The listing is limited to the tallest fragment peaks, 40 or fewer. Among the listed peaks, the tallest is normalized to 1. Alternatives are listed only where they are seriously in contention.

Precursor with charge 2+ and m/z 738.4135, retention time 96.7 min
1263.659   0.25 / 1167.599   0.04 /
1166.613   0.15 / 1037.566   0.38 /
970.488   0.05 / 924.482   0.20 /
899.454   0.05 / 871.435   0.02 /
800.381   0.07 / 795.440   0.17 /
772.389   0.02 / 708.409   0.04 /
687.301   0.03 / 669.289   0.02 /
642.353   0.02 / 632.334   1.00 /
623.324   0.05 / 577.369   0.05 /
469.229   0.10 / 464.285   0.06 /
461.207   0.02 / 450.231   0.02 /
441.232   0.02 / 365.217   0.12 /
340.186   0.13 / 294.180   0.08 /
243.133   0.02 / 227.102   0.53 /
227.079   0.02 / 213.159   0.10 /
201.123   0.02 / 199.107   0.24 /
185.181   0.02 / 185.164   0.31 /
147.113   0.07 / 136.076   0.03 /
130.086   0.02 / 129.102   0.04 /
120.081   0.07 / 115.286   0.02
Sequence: LVPELESMLVAFK
Reliability: secure, 99%
Mods: none
Explained intensity: 92%
Cleavages seen: 11 of 12
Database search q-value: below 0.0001
Protein match: YbaK/aminoacyl-tRNA synthetase-associated domain-containing protein (Mp_5g24570, A0AAF6BLV8)
Organism: Marchantia polymorpha
Precursor neutral mass: 1474.812 Da
Order not shown by the fragments: L1-V2
Fragment annotation:
1263.659   0.25 y11+ / 1167.599   0.04 ? /
1166.613   0.15 y10+ / 1037.566   0.38 y9+ /
970.488   0.05 ? / 924.482   0.20 y8+ /
899.454   0.05 b8+ / 871.435   0.02 ? /
800.381   0.07 ? / 795.440   0.17 y7+ /
772.389   0.02 ? / 708.409   0.04 y6+ /
687.301   0.03 int(PELESM) / 669.289   0.02 ? /
642.353   0.02 ? / 632.334   1.00 y11++ /
623.324   0.05 y11-H2O++ / 577.369   0.05 y5+ /
469.229   0.10 int(PELE) / 464.285   0.06 y4+ /
461.207   0.02 int(LESM) / 450.231   0.02 ? /
441.232   0.02 ? / 365.217   0.12 y3+ /
340.186   0.13 int(PEL) / 294.180   0.08 y2+ /
243.133   0.02 int(EL) / 227.102   0.53 int(PE) /
227.079   0.02 ? / 213.159   0.10 b2+ /
201.123   0.02 ? / 199.107   0.24 int(PE-CO) /
185.181   0.02 ? / 185.164   0.31 a2+ /
147.113   0.07 y1+ / 136.076   0.03 ? /
130.086   0.02 y1-NH3+ / 129.102   0.04 y1-H2O+ /
120.081   0.07 imm. F / 115.286   0.02 ?

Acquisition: The sample was taken from Marchantia polymorpha. Recorded for this sample: run type: fraction series; material: thallus with rhizoids; pooled conditions: Tak-1, Tak-2, Mpfer-1, Mpmri-1; extract: strong cation exchange fractionation; fraction: SCX fraction 8. The digesting enzyme was trypsin. How were the spectra acquired? On Q Exactive Plus, using HCD.